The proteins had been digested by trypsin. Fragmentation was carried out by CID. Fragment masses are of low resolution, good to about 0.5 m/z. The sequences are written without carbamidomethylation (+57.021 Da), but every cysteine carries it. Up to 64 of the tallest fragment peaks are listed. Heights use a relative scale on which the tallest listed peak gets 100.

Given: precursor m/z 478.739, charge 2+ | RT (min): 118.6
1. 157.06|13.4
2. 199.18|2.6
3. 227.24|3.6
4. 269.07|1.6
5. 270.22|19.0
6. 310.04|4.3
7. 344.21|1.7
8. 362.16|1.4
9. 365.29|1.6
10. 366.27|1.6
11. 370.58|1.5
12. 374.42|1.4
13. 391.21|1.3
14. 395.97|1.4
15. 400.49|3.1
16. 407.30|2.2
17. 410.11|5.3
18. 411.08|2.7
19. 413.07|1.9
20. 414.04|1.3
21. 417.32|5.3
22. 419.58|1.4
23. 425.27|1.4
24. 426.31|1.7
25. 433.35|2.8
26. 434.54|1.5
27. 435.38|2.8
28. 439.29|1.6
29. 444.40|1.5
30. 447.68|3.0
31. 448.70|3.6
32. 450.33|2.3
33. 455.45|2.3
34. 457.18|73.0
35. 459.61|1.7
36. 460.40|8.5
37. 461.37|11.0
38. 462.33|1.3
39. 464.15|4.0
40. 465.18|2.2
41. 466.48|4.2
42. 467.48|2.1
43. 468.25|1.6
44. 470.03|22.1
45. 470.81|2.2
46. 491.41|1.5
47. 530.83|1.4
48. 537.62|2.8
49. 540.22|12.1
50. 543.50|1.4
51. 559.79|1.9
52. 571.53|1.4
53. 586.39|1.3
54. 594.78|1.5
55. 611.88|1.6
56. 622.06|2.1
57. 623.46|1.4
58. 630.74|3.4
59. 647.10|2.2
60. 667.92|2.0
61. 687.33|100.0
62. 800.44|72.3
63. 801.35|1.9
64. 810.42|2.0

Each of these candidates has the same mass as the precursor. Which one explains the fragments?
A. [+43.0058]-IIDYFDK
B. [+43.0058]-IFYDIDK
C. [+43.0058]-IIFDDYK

C: [+43.0058]-IIFDDYK. Matching the b and y ions to the spectrum gives 7 for A, 5 for B and 12 for C.

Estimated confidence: 0.85
Identified fragments: b1 (157.06), b2 (270.22), y3-H2O (407.30), b3 (417.32), p-H2O^2 (470.03), y4 (540.22), y5 (687.33), y6 (800.44), y6 13C (801.35)